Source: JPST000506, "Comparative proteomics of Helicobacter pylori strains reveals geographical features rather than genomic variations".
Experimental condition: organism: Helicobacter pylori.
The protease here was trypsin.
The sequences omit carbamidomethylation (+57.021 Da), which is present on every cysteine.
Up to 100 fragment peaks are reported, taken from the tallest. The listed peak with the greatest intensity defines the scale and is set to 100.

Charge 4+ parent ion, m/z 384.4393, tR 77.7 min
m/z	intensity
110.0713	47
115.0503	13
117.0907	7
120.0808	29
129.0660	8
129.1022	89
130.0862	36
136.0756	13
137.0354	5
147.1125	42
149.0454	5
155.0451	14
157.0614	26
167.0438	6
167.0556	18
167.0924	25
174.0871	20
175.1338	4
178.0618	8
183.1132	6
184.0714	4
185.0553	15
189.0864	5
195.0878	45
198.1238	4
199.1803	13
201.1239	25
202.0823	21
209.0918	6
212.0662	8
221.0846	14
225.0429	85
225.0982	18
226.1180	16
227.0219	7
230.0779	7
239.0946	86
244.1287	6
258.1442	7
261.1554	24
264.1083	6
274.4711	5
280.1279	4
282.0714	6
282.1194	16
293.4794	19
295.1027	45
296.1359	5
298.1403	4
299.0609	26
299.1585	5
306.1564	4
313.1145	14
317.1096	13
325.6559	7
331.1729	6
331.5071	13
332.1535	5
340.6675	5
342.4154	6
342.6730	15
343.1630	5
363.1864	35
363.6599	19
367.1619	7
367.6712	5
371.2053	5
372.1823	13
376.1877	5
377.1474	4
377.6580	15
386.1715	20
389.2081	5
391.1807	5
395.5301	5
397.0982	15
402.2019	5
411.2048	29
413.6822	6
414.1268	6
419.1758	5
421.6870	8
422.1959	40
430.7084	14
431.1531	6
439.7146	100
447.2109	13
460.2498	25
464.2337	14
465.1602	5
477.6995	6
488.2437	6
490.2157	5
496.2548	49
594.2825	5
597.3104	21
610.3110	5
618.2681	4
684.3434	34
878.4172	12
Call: NSNDLIGHSHAQNK 0.99
Mods: none
Monoisotopic mass: 1533.7284 Da
Precursor error: -0.2 ppm
Matched intensity: 44%
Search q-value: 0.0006
Protein match: 7-cyano-7-deazaguanine synthase (queC, O25356)
Location: 78-91
Neutral mass: 1533.728 Da
Order taken from the database: N1-S2
Assigned peaks:
y1	147.11
y2	261.16
y3	389.21
y4	460.25
y5	597.31
y5 2+	299.16
y6	684.34
y6 2+	342.67
y7 2+	411.20
y7 3+	274.47
y8	878.42
y8 2+	439.71
y8 3+	293.48
y9 2+	496.25
y9 3+	331.17
y11 2+	610.31
b2	202.08
b4	431.15
y1-H2O	129.10
y1-NH3	130.09
y2-NH3	244.13
y3-H2O	371.21
y3-NH3	372.18
y7-H2O 2+	402.20
y8-H2O 2+	430.71
b2-H2O	184.07
b2-NH3	185.06
b4-NH3	414.13
a2	174.09
GHS-H2O internal	264.11
GHS internal	282.12
SHA internal	296.14
SND internal	317.11
NDL internal	343.16
GHSH internal	419.18
immonium H	110.07